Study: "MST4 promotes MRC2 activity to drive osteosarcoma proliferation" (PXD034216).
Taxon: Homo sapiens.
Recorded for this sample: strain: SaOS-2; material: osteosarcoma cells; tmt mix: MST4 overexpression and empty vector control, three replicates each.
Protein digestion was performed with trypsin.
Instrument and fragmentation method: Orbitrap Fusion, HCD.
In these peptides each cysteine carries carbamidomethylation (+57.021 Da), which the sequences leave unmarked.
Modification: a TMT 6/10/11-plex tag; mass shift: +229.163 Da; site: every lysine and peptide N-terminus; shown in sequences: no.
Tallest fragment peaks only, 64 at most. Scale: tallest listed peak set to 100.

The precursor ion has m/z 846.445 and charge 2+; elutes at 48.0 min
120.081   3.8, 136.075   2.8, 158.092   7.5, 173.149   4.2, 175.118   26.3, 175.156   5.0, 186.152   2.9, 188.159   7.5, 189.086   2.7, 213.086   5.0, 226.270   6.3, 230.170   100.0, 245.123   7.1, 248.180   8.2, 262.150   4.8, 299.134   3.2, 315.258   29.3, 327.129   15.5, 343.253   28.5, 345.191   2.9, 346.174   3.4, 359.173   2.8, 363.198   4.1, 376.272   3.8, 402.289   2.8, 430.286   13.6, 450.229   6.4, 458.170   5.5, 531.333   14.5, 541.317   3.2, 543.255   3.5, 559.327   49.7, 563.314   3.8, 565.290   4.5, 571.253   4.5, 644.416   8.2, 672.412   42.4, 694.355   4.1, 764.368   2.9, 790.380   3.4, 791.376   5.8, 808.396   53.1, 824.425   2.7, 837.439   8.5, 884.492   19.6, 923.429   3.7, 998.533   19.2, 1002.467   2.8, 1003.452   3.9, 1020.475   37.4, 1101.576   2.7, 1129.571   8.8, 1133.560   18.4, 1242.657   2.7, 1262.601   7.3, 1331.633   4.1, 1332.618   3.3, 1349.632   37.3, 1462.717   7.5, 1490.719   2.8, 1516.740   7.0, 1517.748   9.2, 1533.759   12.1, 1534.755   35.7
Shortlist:
* ISELPDNMLSTSR (0.99)
Modifications: only the fixed ones
Backbone bonds with an ion: 12 of 12
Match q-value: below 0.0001
From protein: MAX gene-associated protein (MGA, Q8IWI9)
Protein positions: 483-495
Taxon: Homo sapiens
Measured neutral mass: 1690.875 Da
Interpreted peaks: tag ion at 230.17 | y7 at 808.40 | b3 at 559.33 | b4 at 672.41 | y9 at 1020.48 | y12 at 1349.63 | a1 at 315.26 | b1 at 343.25 | y1 at 175.12 | b6 at 884.49 | b7 at 998.53 | y10 at 1133.56 | int(PDN) at 327.13 | a3 at 531.33 | b2 at 430.29 | b8 at 1129.57 | parent-H2O(2+) at 837.44 | a4 at 644.42 | y1-NH3 at 158.09 | y11 at 1262.60 | y2-NH3 at 245.12 | y4 at 450.23 | y7-NH3 at 791.38 | int(PDNM) at 458.17 | int(PD) at 213.09 | y2 at 262.15 | int(PDNML) at 571.25 | y6 at 694.36 | y12-H2O at 1331.63 | y3 at 363.20 | y9-NH3 at 1003.45 | y5 at 563.31 | y8 at 923.43 | y3-NH3 at 346.17 | y7-H2O at 790.38 | y12-NH3 at 1332.62 | b3-H2O at 541.32 | y3-H2O at 345.19 | y9-H2O at 1002.47 | int(NML) at 359.17 | a2 at 402.29 | b9 at 1242.66 | int(ST) at 189.09 | a8 at 1101.58